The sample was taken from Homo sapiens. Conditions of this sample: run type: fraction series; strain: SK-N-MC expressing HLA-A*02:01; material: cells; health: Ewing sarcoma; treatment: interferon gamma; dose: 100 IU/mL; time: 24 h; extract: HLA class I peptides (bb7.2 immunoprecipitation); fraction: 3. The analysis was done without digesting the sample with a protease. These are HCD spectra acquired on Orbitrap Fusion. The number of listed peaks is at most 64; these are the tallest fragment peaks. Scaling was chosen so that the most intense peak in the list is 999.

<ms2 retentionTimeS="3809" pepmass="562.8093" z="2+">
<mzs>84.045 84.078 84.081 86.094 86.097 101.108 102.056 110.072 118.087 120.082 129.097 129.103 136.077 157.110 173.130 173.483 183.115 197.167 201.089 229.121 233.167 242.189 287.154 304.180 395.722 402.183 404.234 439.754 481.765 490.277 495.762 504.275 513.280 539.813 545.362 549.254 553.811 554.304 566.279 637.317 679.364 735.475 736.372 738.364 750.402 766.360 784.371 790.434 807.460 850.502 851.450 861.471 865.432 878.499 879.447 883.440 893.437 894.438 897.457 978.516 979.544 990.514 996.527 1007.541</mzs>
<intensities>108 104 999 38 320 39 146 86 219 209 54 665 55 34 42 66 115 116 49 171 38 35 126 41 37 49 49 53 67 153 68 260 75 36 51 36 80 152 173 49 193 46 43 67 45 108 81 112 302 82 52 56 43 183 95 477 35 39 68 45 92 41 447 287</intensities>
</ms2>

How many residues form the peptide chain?
The peptide is 9 residues long.

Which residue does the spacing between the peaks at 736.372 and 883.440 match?
A difference of 147.068 is observed; it matches phenylalanine (F), residue mass 147.068.

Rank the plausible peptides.
KLFRFDAEV [99%]

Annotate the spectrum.
118.09	y1
736.37	y6
883.44	y7
996.53	y8
242.19	b2
545.36	b4
807.46	b6
404.23	b6^2+
878.50	b7
439.75	b7^2+
1007.54	b8
504.28	b8^2+
229.12	y2-H2O
865.43	y7-H2O
978.52	y8-H2O
790.43	b6-NH3
395.72	b6-NH3^2+
861.47	b7-NH3
990.51	b8-NH3
495.76	b8-NH3^2+
101.11	a1
850.50	a7
979.54	a8
553.81	p-H2O^2+
554.30	p-NH3^2+
201.09	internal AE
304.18	internal FR
566.28	internal FRFD
84.05	imm. E-H2O
84.08	imm. K-NH3
86.10	imm. L/I
102.06	imm. E
120.08	imm. F